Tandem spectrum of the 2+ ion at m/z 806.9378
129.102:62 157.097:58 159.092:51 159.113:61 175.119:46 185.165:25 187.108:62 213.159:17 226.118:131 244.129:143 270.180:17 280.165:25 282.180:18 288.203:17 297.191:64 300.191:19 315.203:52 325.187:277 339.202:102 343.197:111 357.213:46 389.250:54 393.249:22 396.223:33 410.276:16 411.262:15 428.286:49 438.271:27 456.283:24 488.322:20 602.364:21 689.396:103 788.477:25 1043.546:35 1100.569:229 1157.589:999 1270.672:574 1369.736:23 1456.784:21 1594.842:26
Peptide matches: {"GVSVLGGN(-nh3)GTVSNVTLR": 0.70, "something else": 0.30}
Marked peaks: y12 at 1157.589 | y13 at 1270.672 | b4-H2O at 325.187 | y11 at 1100.569 | b3 at 244.129 | b3-H2O at 226.118 | b4 at 343.197 | y6 at 689.396 | a2 at 129.102 | int. VS at 187.108 | int. VS-CO at 159.113 | b2 at 157.097 | y3 at 389.250 | a4 at 315.203 | a5 at 428.286 | y1 at 175.119 | int. SVLG at 357.213 | y10 at 1043.546 | b5-H2O at 438.271 | int. VL-CO at 185.165 | b5 at 456.283 | y14 at 1369.736 | y15 at 1456.784 | y5 at 602.364 | y4 at 488.322 | int. SVL at 300.191 | int. SVL-H2O at 282.180 | y2 at 288.203 | int. VLG at 270.180 | int. VL at 213.159

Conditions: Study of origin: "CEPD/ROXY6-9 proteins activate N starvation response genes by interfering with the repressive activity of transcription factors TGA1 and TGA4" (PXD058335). Sample: Arabidopsis thaliana. The sample: strain: Col-0; material: root; treatment: biotin 150 µM, 1 h; extract: streptavidin pull-down of biotinylated proteins. Protease for the digest: trypsin. Data were collected on Q Exactive HF. Peaks come from MaxQuant's processed lists, in which most multiply charged fragments are given as 1+.